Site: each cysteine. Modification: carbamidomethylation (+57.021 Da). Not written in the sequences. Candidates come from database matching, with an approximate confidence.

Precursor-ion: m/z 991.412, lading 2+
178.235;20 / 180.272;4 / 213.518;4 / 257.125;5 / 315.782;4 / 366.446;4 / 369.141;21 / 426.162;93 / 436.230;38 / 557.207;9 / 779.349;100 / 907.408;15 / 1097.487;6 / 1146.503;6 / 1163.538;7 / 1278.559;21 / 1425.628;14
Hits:
#1 [Gln->pyro-Glu]-QEQGMFDQQQPMDGGFR	almost certain, 99%
Modified residues: cyclisation to pyroglutamate on the N-terminus | Molecular formula: C83H120N24O29S2 | Monoisotopic mass: 1980.8094 Da | Explained intensity: 89% | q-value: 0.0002 | Protein's organism: Trichoplusia ni | Precursor neutral mass: 1980.809 Da | Residues the ladder does not order: Q1-Q3, P11-D13, G14-R17
What each peak is:
257.125 internal-QQ
369.141 b(3)
426.162 b(4)
436.230 y(4)
557.207 b(5)
779.349 y(7)
907.408 y(8)
1146.503 y(10)-NH3
1163.538 y(10)
1278.559 y(11)
1425.628 y(12)

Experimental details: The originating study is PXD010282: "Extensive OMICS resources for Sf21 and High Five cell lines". Species listed for the study: Spodoptera frugiperda and Trichoplusia ni. Sample details: strain: High Five; material: cells; extract: tryptic peptides, high pH reversed-phase prefractionated; method: MaxQuant Andromeda peak list, HCD FTMS. The digestion used trypsin. Charge deconvolution was applied to those fragments whose charge was readable.